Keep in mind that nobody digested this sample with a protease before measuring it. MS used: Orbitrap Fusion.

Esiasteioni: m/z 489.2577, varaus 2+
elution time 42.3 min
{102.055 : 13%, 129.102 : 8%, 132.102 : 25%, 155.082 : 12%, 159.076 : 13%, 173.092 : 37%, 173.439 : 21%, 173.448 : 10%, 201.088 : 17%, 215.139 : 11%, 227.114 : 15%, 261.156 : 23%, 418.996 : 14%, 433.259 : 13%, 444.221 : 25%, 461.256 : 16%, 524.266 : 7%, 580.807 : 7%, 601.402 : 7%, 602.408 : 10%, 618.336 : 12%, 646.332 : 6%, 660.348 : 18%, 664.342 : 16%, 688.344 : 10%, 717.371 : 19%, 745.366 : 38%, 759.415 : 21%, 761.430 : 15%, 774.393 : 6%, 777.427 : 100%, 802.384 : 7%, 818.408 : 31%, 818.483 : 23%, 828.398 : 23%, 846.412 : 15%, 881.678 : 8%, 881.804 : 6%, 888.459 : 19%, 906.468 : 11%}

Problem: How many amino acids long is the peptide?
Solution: A total of 9 residues.

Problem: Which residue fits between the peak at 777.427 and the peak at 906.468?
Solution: Gap of 129.041 observed, consistent with residue mass 129.043 for glutamate (E).

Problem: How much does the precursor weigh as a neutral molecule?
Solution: First m/z − 1.00728, then × 2: 976.501 Da.

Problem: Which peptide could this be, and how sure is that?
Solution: AESRPFGTL
Est. probability: 99%
Alternatives: none found

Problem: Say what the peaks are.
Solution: 132.10 (y1), 777.43 (y7), 906.47 (y8), 201.09 (b2), 444.22 (b4), 688.34 (b6), 745.37 (b7), 846.41 (b8), 215.14 (y2-H2O), 759.42 (y7-H2O), 888.46 (y8-H2O), 828.40 (b8-H2O), 173.09 (a2), 660.35 (a6), 717.37 (a7), 159.08 (int GT), 102.06 (imm(E))

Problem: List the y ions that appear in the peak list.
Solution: y1, y7 and y8.

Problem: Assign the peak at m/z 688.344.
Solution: m/z 688.344 corresponds to b6, i.e. the first 6 residues (AESRPF), charge 1+.